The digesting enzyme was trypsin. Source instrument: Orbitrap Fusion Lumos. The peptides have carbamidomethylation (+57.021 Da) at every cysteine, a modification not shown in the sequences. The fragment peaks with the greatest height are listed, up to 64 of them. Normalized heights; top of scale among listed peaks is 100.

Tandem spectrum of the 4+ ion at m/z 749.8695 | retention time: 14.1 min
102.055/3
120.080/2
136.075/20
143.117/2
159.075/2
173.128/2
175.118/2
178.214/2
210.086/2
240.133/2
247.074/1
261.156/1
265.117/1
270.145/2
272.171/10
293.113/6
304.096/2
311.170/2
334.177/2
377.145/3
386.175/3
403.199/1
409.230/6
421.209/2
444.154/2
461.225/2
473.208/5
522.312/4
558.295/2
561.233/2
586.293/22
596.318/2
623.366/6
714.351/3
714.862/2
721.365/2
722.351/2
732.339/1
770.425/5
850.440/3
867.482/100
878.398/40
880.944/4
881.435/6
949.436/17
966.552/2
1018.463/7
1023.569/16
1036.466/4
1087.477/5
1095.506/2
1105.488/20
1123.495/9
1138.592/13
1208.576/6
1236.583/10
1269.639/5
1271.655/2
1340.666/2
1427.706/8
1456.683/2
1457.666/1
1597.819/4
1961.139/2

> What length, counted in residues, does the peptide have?
Residue count: 27.

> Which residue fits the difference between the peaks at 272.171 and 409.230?
gap=137.059; residue=histidine (H); residue mass=137.059

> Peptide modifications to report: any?
No, nothing to report.

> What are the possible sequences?
RNDSIYEASSLYGISAMDGVPFTLHPR
P(correct): 99%

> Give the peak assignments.
175.118 y1 +R; 272.171 y2 +P; 409.230 y3 +H; 522.312 y4 +L; 623.366 y5 +T; 770.425 y6 +F; 867.482 y7 +P; 966.552 y8 +V; 1023.569 y9 +G; 1138.592 y10 +D; 1269.639 y11 +M; 1340.666 y12 +A; 1427.706 y13 +S; 714.351 y13++; 1597.819 y15 +GI; 880.944 y16++ +Y; 386.175 b3 +RND; 473.208 b4 +S; 586.293 b5 +I; 878.398 b7 +YE; 949.436 b8 +A; 1036.466 b9 +S; 1123.495 b10 +S; 1236.583 b11 +L; 1456.683 b13 +YG; 1018.463 b9-H2O; 1105.488 b10-H2O; 558.295 a5; 1095.506 a10; 159.075 int AS; 247.074 int MD; 265.117 int YE-CO; 293.113 int YE; 304.096 int MDG; 334.177 int LYG; 403.199 int ISAM; 421.209 int SLYG; 596.318 int PFTLH; 102.055 imm. E; 120.080 imm. F; 136.075 imm. Y